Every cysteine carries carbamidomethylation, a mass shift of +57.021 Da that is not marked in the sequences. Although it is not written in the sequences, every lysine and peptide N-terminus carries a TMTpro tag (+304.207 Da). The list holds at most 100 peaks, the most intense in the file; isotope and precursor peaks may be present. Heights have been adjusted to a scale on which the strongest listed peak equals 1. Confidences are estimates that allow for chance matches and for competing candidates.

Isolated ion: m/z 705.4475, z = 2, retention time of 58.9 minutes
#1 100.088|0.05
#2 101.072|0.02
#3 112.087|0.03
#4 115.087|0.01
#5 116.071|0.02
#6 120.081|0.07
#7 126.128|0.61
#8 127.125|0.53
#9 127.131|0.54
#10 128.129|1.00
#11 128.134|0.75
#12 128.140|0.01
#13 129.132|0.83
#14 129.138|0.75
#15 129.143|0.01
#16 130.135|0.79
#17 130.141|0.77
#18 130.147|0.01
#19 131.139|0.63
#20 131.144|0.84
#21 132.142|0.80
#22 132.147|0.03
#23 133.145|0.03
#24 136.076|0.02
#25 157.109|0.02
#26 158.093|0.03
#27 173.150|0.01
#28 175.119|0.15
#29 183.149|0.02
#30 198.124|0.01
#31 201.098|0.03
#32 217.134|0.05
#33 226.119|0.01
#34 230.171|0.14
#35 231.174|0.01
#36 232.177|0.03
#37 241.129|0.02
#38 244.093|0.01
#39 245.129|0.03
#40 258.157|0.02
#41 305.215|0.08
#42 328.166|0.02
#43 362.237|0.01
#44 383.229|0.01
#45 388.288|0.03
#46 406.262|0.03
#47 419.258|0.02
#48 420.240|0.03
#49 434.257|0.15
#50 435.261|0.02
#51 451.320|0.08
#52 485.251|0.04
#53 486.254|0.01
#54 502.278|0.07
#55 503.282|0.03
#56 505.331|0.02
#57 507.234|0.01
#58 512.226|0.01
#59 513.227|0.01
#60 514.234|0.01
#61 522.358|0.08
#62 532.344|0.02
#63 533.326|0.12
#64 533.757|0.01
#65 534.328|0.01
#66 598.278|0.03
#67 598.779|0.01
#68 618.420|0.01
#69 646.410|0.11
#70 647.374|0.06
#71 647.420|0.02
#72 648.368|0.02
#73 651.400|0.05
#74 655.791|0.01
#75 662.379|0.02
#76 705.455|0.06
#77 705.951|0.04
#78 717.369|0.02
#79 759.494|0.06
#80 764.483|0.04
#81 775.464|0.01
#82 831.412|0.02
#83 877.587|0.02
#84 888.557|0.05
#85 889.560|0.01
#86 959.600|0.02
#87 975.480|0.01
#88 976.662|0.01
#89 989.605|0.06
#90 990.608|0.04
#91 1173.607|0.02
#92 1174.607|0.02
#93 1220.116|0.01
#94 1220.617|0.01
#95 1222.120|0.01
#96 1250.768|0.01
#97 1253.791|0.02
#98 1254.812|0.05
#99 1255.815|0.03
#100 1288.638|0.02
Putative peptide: EVLLEAK - probable, 90%
Mods: only the fixed ones; Chemical formula: C52[13C]14H114N10[15N]4O18; Explained intensity: 84%; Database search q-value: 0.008; Order taken from the database: none
Peaks accounted for:
451.320  y1
522.358  y2
651.400  y3
764.483  y4
434.257  b1
533.326  b2
646.410  b3
759.494  b4
406.262  a1
505.331  a2
618.420  a3
305.215  tag ion
126.128  reporter ion
127.125  reporter ion
127.131  reporter ion
128.129  reporter ion
128.134  reporter ion
128.140  reporter ion
129.132  reporter ion
129.138  reporter ion
129.143  reporter ion
130.135  reporter ion
130.141  reporter ion
130.147  reporter ion
131.139  reporter ion
131.144  reporter ion
132.142  reporter ion
132.147  reporter ion
133.145  reporter ion
435.261  b1 isotope
534.328  b2 isotope
647.420  b3 isotope

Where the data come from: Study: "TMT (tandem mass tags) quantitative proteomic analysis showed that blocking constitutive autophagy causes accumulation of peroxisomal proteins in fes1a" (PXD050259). Sample source (organism): Arabidopsis thaliana. The study asks how autophagy contributes to acquired thermotolerance in Arabidopsis lacking the HSP70 co-chaperone FES1a. atg7 and atg7 fes1a seedlings were heat-acclimated, exposed to lethal heat stress and allowed to recover for 24 h, with unstressed seedlings as controls, in three biological replicates. Proteomes were compared by TMT quantitative proteomics. The proteins underwent trypsin digestion. Precursors were fragmented using HCD; instrument: Q Exactive HF.